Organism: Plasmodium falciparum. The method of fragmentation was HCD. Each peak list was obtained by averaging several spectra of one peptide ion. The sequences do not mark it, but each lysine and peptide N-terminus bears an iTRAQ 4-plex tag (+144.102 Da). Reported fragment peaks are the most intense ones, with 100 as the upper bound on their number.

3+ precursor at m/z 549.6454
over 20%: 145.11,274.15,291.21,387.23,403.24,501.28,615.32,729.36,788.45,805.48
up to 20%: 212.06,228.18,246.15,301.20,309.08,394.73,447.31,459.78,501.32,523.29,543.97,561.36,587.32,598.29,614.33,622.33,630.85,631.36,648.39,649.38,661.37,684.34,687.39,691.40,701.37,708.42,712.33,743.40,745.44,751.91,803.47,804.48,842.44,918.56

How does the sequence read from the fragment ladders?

The uncharged mass of the precursor at m/z 549.6454 (3+) is 1645.914 Da.

Stepping through the y ions from the C-terminus, beginning from water plus a proton (19.018):
y2 447.31: +428.29 = possibly K(+144.10) + R
y3 561.36: +114.05 = N
y4 708.42: +147.06 = F
y5 805.48: +97.06 = P
y6 918.56: +113.08 = L/I
What remains between the final y ion and the whole peptide (MH+)? 728.36 = unidentified residues

With a proton (1.007) as the starting point, the b ladder from the N-terminus reads:
b1 274.15: +273.14 = E with the terminal +144.10
b2 387.23: +113.08 = L/I
b3 501.28: +114.05 = N
b4 615.32: +114.04 = N
b5 729.36: +114.04 = N
b6 842.44: +113.08 = L/I

Reading, N- to C-terminus: ELNNNLPFN[428.29] (unresolved stretches are given as masses). Any L could be I.

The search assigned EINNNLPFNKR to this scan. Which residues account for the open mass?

- K(itraq4)R: calculated 428.298, observed 428.29
Calculated mass 1645.914 Da; observed 1645.914 Da.

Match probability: 0.99
Matched peaks:
  447.31 y(2)
  561.36 y(3)
  708.42 y(4)
  805.48 y(5)
  403.24 y(5)^2+
  918.56 y(6)
  459.78 y(6)^2+
  630.85 y(9)^2+
  687.39 y(10)^2+
  274.15 b(1)
  387.23 b(2)
  501.28 b(3)
  615.32 b(4)
  729.36 b(5)
  842.44 b(6)
  691.40 y(4)-17
  788.45 y(5)-17
  394.73 y(5)-17^2+
  622.33 y(9)-17^2+
  598.29 b(4)-17
  712.33 b(5)-17
  246.15 a(1)
  587.32 a(4)
  701.37 a(5)
  543.97 precursor-17^3+
  631.36 PFNK internal
  145.11 intact tag